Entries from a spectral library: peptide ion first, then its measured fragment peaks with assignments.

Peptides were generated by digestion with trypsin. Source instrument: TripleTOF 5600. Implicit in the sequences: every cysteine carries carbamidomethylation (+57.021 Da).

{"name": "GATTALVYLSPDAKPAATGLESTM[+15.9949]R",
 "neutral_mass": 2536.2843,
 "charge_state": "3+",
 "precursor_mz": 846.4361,
 "data": [[1647.801,1.00,"y16"],[1560.759,0.92,"y15"],[962.473,0.84,"y18^2"],[1691.701,0.49],[1012.012,0.46,"y19^2"],[890.502,0.44,"b9"],[1149.553,0.44,"y11"],[1085.561,0.42,"y11-CH4SO"],[614.352,0.41,"b7"],[880.945,0.36,"y17^2"],[1068.559,0.33,"y20^2"],[962.958,0.28],[515.279,0.27,"b6"],[1149.579,0.27],[977.526,0.26,"b10"],[497.275,0.23,"b6-H2O"],[575.278,0.23,"y11^2"],[704.385,0.21],[412.218,0.21,"internal-PDAK"],[596.339,0.19,"b7-H2O"],[809.377,0.19,"y7"],[402.198,0.16,"b5"],[479.262,0.15],[1149.522,0.15],[840.438,0.14,"precursor-H2O^3"],[384.184,0.14,"b5-H2O"],[639.269,0.14,"y5"],[793.406,0.13],[777.409,0.13,"b8"],[872.474,0.13,"b9-H2O"],[777.427,0.12],[366.177,0.12],[977.557,0.12],[1014.527,0.12,"b21^2"],[759.409,0.11,"b8-H2O"],[284.126,0.11,"internal-PDA"],[510.234,0.11,"y4"],[430.220,0.11],[910.444,0.10,"y8"],[578.332,0.10],[1104.060,0.10,"y21^2"],[1728.926,0.10,"b18"],[313.152,0.09,"b4-H2O"],[962.437,0.09],[499.250,0.09],[977.505,0.09],[1085.579,0.09],[745.395,0.08],[1388.735,0.08,"b14"],[777.388,0.08],[893.471,0.08,"b19^2"],[517.257,0.08],[1012.544,0.08],[371.158,0.08,"internal-SPDA"],[775.407,0.08],[1026.433,0.08],[384.199,0.08],[959.516,0.08,"b10-H2O"],[752.367,0.07,"y6"],[1277.663,0.07,"y12"],[1104.585,0.07],[575.299,0.07],[809.407,0.07],[930.495,0.06]]}
Estimated confidence: confident, 99%